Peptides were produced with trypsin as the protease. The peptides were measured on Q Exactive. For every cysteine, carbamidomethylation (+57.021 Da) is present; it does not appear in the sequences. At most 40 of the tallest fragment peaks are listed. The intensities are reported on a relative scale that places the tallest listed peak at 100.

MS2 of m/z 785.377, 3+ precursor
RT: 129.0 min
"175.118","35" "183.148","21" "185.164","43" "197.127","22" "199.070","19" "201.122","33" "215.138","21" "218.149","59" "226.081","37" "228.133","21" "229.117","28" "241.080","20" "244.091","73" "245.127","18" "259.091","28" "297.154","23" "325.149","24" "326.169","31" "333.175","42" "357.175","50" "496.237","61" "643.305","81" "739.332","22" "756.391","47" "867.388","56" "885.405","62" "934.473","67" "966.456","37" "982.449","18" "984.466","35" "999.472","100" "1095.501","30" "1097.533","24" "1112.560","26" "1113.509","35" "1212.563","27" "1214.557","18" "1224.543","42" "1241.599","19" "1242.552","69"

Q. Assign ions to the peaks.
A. 218.149 (y2 +AK), 333.175 (y3 +D), 496.237 (y4 +Y), 643.305 (y5 +F), 756.391 (y6 +L), 999.472 (y8 +NE), 1112.560 (y9 +I), 1241.599 (y10 +E), 244.091 (b2 +EN), 885.405 (b7), 984.466 (b8 +V), 1113.509 (b9 +E), 1242.552 (b10 +E), 201.122 (y2-NH3), 982.449 (y8-NH3), 226.081 (b2-H2O), 325.149 (b3-H2O), 739.332 (b6-H2O), 867.388 (b7-H2O), 966.456 (b8-H2O), 1095.501 (b9-H2O), 1224.543 (b10-H2O), 1214.557 (a10), 228.133 (QV internal), 229.117 (VE internal), 241.080 (EE-H2O internal), 259.091 (EE internal), 357.175 (EQV internal)

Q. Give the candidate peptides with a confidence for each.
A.
  ENVEREQVEEINELFYDAK: very high, 99%

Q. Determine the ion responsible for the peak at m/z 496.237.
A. m/z: 496.237 | Ion: y4 | Description: the last 4 residues (YDAK), charge 1+